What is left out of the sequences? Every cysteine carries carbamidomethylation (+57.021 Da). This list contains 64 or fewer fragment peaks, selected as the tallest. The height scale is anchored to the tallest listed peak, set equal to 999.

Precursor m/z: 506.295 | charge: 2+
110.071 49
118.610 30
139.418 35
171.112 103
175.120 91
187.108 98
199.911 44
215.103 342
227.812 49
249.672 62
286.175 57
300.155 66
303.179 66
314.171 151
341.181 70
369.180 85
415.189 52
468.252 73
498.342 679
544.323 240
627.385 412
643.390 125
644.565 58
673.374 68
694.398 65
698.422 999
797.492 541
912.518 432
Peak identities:
171.11 int(VA)
175.12 y(1)
187.11 a(2)
215.10 b(2)
249.67 y(4)(2+)
286.18 a(3)
300.16 int(VAE)
314.17 b(3)
498.34 y(4)
627.39 y(5)
698.42 y(6)
797.49 y(7)
912.52 y(8)
Match: VDVAEPLLR (confidence 0.99)
PTMs: none; Chemical formula: C45H78N12O14; Calculated mass: 1010.5760 Da; Share of listed intensity explained: 78%; Cleavages seen: 6 of 8; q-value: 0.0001; Source protein: Gamma-glutamyl phosphate reductase (proA, A0A0D8FY30); Protein's organism: Ferrimicrobium acidiphilum; Precursor neutral mass: 1010.575 Da; Termini: one end was not made by the enzyme; Residues the ladder does not order: P6-L8

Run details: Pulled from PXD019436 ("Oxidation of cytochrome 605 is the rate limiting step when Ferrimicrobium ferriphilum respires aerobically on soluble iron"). The biological material was derived from Ferrimicrobium acidiphilum DSM 19497. The study asks which respiratory proteins let the acidophilic actinobacterium Ferrimicrobium acidiphilum oxidise extracellular ferrous iron, combining in situ absorbance kinetics on intact cells with genomic and proteomic analysis. For the proteome, a single cell pellet was digested and fractionated offline into 12 fractions, each analysed by LC-MS/MS. Digestion was done with trypsin. Peptides were fragmented with HCD and the spectra were recorded on Orbitrap Fusion.